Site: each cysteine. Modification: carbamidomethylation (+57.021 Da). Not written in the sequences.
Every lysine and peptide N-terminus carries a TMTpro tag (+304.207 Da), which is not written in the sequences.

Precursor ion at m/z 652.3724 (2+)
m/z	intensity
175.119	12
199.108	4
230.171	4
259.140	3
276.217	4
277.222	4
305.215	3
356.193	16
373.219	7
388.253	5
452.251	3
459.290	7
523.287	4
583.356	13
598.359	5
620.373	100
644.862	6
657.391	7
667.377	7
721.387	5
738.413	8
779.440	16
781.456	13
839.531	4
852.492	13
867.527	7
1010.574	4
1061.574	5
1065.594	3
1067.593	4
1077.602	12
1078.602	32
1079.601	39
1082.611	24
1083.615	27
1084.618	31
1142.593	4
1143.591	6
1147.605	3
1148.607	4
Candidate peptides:
1. M[Oxidation]APTPIPTR (99%)
Mods: oxidation on M1
Elemental formula: C51[13C]7H99N13[15N]2O16S
Precursor mass error: +0.9 ppm
Explained intensity: 47%
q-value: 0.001
Source protein: Drebrin (DBN1, Q16643)
Protein positions: 328-336
Protein's organism: Homo sapiens
Residues the ladder does not order: P3-T4, P5-I6, P7-T8
Fragment assignments: 175.119 y1; 373.219 y3; 583.356 y5; 781.456 y7; 852.492 y8; 452.251 b1; 523.287 b2; 721.387 b4; 259.140 y2-NH3; 356.193 y3-NH3; 667.377 y6-NH3; 459.290 b2-CH4SO; 657.391 b4-CH4SO; 867.527 b6-CH4SO; 1010.574 b7-H2O; 620.373 p-CH4SO++; 305.215 whole tag

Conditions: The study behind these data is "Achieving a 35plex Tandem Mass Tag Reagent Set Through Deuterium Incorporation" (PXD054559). Organism(s): Homo sapiens. Conditions of this sample: material: cells. Digested with trypsin. Peptide fragmentation: HCD.